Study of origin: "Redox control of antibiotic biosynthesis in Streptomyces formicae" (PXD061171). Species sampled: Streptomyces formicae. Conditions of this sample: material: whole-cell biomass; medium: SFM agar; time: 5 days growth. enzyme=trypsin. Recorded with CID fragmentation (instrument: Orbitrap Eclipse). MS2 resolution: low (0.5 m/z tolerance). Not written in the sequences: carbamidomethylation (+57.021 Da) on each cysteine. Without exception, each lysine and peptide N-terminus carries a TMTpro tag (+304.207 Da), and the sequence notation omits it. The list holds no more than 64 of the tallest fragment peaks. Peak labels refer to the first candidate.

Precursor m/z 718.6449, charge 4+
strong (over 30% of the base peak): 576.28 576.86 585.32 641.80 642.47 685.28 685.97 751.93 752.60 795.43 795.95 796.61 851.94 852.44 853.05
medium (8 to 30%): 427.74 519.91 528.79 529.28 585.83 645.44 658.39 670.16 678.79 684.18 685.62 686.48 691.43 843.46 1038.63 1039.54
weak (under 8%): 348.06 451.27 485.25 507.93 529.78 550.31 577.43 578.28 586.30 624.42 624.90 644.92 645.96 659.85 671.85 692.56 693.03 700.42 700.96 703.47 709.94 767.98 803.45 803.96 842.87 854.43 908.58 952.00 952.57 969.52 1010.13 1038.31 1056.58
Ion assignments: y(5) 645.44 | y(12)^2 659.85 | y(13)^2 +S 703.47 | y(14)^2 +P 751.93 | y(15)^2 +S 795.43 | y(16)^2 +L 851.94 | y(17)^2 +L 908.58 | y(18)^2 +S 952.00 | b(4) 691.43 | b(5) +Y 854.43 | b(5)^2 427.74 | b(6) +D 969.52 | b(7) +S 1056.58 | b(7)^2 528.79 | b(10)^2 +LLS 685.62 | b(7)-18 1038.63 | a(3) 550.31 | y(16)-17^2 or y(16)-18^2 843.46 | b(4) iso1 692.56 | b(7)-18 iso1 1039.54
Proposed peptide: ATTLYDSLLSPSAPHPPSSPFLIR
Estimated probability: 0.99
Modified residues: only the fixed ones
Theoretical neutral mass: 2870.5503 Da
Share of listed intensity explained: 30%
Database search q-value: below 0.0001
Protein's organism: Streptomyces formicae
Neutral mass: 2870.550 Da
Residues whose order the peaks leave open: A1-L4, A13-S19, P20-R24